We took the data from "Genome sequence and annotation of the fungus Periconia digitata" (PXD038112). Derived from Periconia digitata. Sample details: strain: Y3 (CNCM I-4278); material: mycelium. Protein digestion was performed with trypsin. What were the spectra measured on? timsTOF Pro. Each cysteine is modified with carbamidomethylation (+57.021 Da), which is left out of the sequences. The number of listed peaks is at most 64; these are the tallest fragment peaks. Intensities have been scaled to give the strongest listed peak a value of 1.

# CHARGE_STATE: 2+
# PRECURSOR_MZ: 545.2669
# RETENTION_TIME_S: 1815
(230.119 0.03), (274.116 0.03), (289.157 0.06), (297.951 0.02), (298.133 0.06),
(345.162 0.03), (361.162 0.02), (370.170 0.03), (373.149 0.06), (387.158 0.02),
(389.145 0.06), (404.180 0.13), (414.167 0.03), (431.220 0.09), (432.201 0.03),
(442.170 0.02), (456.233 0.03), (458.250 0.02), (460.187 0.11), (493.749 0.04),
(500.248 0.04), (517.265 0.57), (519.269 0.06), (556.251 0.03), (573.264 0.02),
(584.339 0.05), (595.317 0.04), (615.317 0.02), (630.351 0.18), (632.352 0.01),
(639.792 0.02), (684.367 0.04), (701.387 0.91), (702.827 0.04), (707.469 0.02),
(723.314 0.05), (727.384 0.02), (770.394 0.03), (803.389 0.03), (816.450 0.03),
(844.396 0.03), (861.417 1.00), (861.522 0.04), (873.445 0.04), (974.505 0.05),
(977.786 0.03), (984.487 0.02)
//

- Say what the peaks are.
  289.157 y2, 404.180 y3, 517.265 y4, 630.351 y5, 701.387 y6, 861.417 y7, 431.220 y7^2+, 974.505 y8, 389.145 b3, 460.187 b4, 573.264 b5, 387.158 y3-NH3, 500.248 y4-NH3, 684.367 y6-NH3, 844.396 y7-NH3, 442.170 b4-H2O

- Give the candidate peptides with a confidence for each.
  DLCALIDNR 99%

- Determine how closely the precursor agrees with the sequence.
  m/z calculated: 545.2715. Resulting error: -8.4 ppm.